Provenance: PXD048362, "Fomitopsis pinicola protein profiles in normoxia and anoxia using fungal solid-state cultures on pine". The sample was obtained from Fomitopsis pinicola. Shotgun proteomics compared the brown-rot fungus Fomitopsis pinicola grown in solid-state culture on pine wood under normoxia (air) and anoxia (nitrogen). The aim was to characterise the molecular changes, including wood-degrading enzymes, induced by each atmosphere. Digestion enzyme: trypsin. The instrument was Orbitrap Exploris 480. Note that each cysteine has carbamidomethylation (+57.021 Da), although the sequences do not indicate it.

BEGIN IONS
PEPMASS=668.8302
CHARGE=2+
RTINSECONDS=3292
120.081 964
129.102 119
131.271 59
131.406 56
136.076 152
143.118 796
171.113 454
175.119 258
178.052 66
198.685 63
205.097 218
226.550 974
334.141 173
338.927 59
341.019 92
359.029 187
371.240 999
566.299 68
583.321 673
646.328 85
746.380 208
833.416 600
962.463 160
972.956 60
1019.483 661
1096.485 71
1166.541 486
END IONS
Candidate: AVFGESYPDPVR
Probability correct: 0.99
Competing matches: n/a
Modifications: none
Molecular formula: C61H89N15O19
Calculated mass: 1335.6459 Da
Precursor mass error: -0.1 ppm
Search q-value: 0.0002
Stretches of unproven order: A1-V2, P8-D9, P10-V11
Labelled peaks: y3 (371.240), imm(F) (120.081), a2 (143.118), y5 (583.321), y9 (1019.483), y7 (833.416), y10 (1166.541), b2 (171.113), y1 (175.119), int(FG) (205.097), y6 (746.380), int(FGE) (334.141), y8 (962.463), imm(Y) (136.076), y5-NH3 (566.299)